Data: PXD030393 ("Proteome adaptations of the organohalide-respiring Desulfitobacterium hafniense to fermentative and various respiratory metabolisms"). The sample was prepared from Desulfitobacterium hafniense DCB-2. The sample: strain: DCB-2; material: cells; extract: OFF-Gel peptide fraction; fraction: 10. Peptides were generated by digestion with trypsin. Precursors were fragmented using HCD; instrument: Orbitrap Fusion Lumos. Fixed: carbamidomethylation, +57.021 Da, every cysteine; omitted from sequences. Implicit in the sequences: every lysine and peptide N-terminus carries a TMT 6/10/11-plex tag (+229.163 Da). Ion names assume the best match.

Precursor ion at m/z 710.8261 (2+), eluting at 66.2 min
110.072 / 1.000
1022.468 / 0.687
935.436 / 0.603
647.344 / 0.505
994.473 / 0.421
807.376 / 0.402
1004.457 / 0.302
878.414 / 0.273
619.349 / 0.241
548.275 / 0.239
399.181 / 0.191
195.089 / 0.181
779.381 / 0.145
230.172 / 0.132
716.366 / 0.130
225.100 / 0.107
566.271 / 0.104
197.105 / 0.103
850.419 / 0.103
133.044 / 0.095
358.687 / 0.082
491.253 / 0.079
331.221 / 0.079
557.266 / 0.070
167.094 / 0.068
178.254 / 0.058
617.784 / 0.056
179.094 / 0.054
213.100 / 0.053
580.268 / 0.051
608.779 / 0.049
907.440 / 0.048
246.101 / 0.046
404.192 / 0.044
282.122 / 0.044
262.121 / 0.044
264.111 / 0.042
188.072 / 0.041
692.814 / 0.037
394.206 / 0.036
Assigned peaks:
mz,ion
262.121,y2 +GW
399.181,y3 +H
331.221,b1 +T
491.253,b2 +C
548.275,b3 +G
647.344,b4 +V
807.376,b5 +C
878.414,b6 +A
935.436,b7 +G
1022.468,b8 +S
580.268,b9^2+ +H
608.779,b10^2+ +G
1004.457,b8-H2O
619.349,a4
779.381,a5
850.419,a6
907.440,a7
994.473,a8
167.094,int. HG-CO
195.089,int. HG
197.105,int. SH-CO
225.100,int. SH
264.111,int. GSH-H2O
282.122,int. GSH
110.072,Imm-H
133.044,Imm-C(cam)
230.172,intact tag
Sequences that fit: {"TCGVCAGSHGW": "99%"}
Matched intensity: 88% | Bonds covered: 10 of 10 | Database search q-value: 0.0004 | Source protein: Hydrogen:quinone oxidoreductase (Dhaf_2742, B8FWF6) | Location: 59-69 | Species: Desulfitobacterium hafniense | Observed mass: 1419.638 Da | Order taken from the database: none